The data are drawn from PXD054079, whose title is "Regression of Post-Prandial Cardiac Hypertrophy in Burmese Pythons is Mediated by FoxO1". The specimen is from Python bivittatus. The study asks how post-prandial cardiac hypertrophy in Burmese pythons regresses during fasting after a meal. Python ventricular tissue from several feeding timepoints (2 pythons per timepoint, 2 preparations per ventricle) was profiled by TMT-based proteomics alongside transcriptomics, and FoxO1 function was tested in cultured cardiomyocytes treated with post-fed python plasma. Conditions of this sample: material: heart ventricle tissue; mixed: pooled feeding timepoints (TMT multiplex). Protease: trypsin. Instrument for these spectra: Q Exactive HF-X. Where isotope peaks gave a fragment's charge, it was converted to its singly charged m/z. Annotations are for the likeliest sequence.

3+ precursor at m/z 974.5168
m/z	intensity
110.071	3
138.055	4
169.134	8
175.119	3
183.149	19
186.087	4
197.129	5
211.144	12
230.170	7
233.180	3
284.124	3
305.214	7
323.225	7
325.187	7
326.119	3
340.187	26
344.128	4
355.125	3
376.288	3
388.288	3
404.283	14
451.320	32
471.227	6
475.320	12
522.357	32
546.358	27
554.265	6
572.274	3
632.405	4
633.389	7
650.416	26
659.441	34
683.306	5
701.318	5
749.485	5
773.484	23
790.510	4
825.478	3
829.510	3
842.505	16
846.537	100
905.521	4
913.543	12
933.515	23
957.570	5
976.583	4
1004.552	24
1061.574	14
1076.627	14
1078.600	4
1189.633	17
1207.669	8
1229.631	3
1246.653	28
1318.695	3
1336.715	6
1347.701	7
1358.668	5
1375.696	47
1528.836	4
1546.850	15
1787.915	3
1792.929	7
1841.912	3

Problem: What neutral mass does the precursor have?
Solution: M = (m/z − 1.00728) × 3 = 2920.529 Da.

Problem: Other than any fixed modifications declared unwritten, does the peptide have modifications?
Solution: Yes, the peptide carries a TMTpro tag on the N-terminus, carbamidomethylation on C6 and a TMTpro tag on K22.

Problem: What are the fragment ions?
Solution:
y5 846.54
b11 1375.70
b4 659.44
y1 451.32
y2 522.36
b10 1246.65
b3 546.36
internal EPI 340.19
y3 650.42
b7 1004.55
b6 933.52
b5 773.48
internal PI-CO 183.15
b9 1189.63
y11 1546.85
b8 1061.57
b1 404.28
y7 1076.63
internal PI 211.14
b2 475.32
y8 1207.67
internal PV-CO 169.13
internal PVQ 325.19
y3-NH3 633.39
whole tag 305.21
a11 1347.70
y9 1336.72
internal PIEM 471.23
y4 749.49
b11-NH3 1358.67
internal PIEMTE 701.32
y6-H2O 957.57
internal PV 197.13
y3-H2O 632.41
internal GQ 186.09
a6 905.52
y11-H2O 1528.84
y9-H2O 1318.70
y5-NH3 829.51
a1 376.29
b10-NH3 1229.63
internal PIEMT 572.27
internal GEP 284.12

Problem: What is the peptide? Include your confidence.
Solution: (tmtpro)-VAAINC(cam)AGQGEPIEMTEPVQAK(tmtpro)
Est. probability: 99%

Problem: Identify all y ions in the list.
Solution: y1, y2, y3, y4, y5, y7, y8, y9 and y11.

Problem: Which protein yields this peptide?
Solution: Titin (TTN, A0A9F5I8Y1), residues 26534 to 26555.

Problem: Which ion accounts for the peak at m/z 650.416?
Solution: For m/z 650.416, the assignment is y3: the last 3 residues (QAK), charge 1+.